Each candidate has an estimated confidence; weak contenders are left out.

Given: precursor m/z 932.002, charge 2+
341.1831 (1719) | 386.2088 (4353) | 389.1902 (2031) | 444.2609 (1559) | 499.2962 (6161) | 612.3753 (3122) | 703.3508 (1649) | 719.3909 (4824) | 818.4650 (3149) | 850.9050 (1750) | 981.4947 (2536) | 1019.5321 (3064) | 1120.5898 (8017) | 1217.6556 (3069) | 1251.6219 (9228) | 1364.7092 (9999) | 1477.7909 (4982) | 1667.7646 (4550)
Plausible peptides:
- [Carbamidomethyl]-NTLLIMTSNVGSSVIEK (about even, 40%)
Measured neutral mass: 1861.989 Da
Identified fragments:
341.1831 (1719) = n/a | 386.2088 (4353) = b3 | 389.1902 (2031) = n/a | 444.2609 (1559) = n/a | 499.2962 (6161) = b4 | 612.3753 (3122) = b5 | 703.3508 (1649) = n/a | 719.3909 (4824) = y7 | 818.4650 (3149) = y8 | 850.9050 (1750) = n/a | 981.4947 (2536) = n/a | 1019.5321 (3064) = y10 | 1120.5898 (8017) = y11 | 1217.6556 (3069) = n/a | 1251.6219 (9228) = y12 | 1364.7092 (9999) = y13 | 1477.7909 (4982) = y14 | 1667.7646 (4550) = n/a

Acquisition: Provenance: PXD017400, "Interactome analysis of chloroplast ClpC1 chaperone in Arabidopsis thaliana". The sample was prepared from Arabidopsis thaliana. Sample conditions: material: rosette leaf, StrepTactin affinity eluate. Protease for the digest: trypsin. Tandem mass spectra were obtained on Q Exactive.